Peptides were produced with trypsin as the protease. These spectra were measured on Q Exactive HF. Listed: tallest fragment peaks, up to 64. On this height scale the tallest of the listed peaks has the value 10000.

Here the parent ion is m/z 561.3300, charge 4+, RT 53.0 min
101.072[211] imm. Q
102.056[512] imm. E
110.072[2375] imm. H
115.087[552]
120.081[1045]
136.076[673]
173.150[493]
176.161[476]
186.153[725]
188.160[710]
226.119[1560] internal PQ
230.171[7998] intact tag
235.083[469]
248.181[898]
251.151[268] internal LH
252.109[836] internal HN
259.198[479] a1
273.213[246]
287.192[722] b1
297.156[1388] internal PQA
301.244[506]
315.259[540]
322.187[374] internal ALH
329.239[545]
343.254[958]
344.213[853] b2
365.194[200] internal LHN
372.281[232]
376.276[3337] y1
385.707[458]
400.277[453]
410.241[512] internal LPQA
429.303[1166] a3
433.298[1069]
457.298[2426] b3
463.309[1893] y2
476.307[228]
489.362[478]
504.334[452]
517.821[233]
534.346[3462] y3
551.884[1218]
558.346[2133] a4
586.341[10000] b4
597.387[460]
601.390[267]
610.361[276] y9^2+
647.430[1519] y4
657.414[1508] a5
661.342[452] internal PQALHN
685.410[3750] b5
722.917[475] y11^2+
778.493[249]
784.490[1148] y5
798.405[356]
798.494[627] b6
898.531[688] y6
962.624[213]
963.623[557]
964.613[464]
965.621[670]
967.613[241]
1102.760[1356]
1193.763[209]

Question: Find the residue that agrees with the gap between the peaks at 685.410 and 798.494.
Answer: Gap: 113.084 | Match: leucine or isoleucine (L/I) | Residue mass: 113.084

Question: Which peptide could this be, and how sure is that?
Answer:
1. [+229.1629]-GGLEVLPQALHNHLASK[+229.1629] - very likely, 90%

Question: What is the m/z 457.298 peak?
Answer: The m/z 457.298 peak is b3, meaning the first 3 residues (GGL), charge 1+.

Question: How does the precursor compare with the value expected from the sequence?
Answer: The error is -4.0 ppm, given a calculated m/z of 561.3323.